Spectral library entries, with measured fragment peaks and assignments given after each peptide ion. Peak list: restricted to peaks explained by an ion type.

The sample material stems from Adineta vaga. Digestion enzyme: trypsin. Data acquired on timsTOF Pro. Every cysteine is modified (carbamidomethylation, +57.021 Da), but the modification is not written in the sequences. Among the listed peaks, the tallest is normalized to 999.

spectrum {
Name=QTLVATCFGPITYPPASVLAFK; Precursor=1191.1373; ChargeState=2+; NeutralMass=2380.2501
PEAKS
> 365.219 28 "y3"
> 424.260 29 "b4-H2O"
> 425.242 20 "b4-NH3"
> 442.266 44 "b4"
> 495.293 20 "b5-H2O"
> 597.331 26 "y11^2"
> 614.351 26 "b6"
> 664.407 22 "y6"
> 774.380 30 "b7"
> 904.434 30 "b8-NH3"
> 921.451 49 "b8"
> 929.546 190 "y9"
> 978.463 20 "b9"
> 1092.612 26 "y10"
> 1434.715 49 "b13-H2O"
> 1460.824 19 "y14"
> 2039.068 32 "y19"
> 2088.075 39 "b20"
> 2152.142 22 "y20"
> 2381.257 999 "precursor"
}
How sure: 99%

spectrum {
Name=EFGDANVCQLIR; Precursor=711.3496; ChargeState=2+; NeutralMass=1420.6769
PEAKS
> 529.347 319 "y4"
> 689.376 999 "y5"
> 788.445 521 "y6"
> 902.497 485 "y7"
> 956.500 256 "y8-NH3"
> 1145.578 729 "y10"
> 1292.647 327 "y11"
}
How sure: 99%

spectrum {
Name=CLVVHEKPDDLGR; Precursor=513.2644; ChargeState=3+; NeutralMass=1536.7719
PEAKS
> 237.135 31 "int. VH"
> 246.127 205 "a2"
> 267.109 70 "int. HE"
> 274.121 82 "b2"
> 336.204 112 "int. VVH"
> 345.225 183 "y3"
> 366.179 54 "int. VHE"
> 373.192 112 "b3"
> 395.205 84 "int. HEK"
> 460.252 151 "y4"
> 465.246 87 "int. VVHE"
> 494.273 56 "int. VHEK"
> 507.261 66 "precursor-H2O^3"
> 575.280 181 "y5"
> 609.318 37 "b5"
> 672.331 999 "y6"
> 738.361 40 "b6"
> 800.427 340 "y7"
> 849.431 37 "b7-NH3"
> 866.457 30 "b7"
> 911.453 61 "y8-H2O"
> 929.467 272 "y8"
> 1066.529 727 "y9"
> 1147.592 38 "y10-H2O"
> 1165.598 476 "y10"
> 1246.646 38 "y11-H2O"
> 1264.666 686 "y11"
> 1377.750 203 "y12"
> 1537.784 263 "precursor"
}
How sure: 99%

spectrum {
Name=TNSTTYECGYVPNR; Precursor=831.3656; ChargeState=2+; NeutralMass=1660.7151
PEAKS
> 369.188 62 "y3-NH3"
> 386.168 94 "b4-H2O"
> 386.216 999 "y3"
> 485.284 275 "y4"
> 487.215 136 "b5-H2O"
> 505.228 75 "b5"
> 648.349 105 "y5"
> 650.276 137 "b6-H2O"
> 668.290 63 "b6"
> 705.368 324 "y6"
> 779.322 77 "b7-H2O"
> 797.328 69 "b7"
> 865.399 537 "y7"
> 994.445 457 "y8"
> 1157.503 381 "y9"
> 1159.444 73 "b10-H2O"
> 1258.495 83 "b11-H2O"
> 1258.555 246 "y10"
> 1276.517 97 "b11"
> 1359.594 70 "y11"
> 1446.639 118 "y12"
> 1661.734 364 "precursor"
}
How sure: 99%

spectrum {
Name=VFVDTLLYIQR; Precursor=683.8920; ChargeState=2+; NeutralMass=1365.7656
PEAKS
> 219.150 83 "a2"
> 247.145 112 "b2"
> 303.177 47 "y2"
> 316.150 50 "int. VDT"
> 362.174 77 "int. FVD"
> 416.262 120 "y3"
> 433.242 67 "a4"
> 461.241 57 "b4"
> 463.219 58 "int. FVDT"
> 544.275 62 "b5-H2O"
> 562.286 55 "b5"
> 579.326 550 "y4"
> 657.364 60 "b6-H2O"
> 675.375 94 "b6"
> 692.410 754 "y5"
> 805.493 422 "y6"
> 906.541 413 "y7"
> 1021.568 999 "y8"
> 1102.626 115 "y9-H2O"
> 1120.635 764 "y9"
> 1267.700 57 "y10"
}
How sure: 99%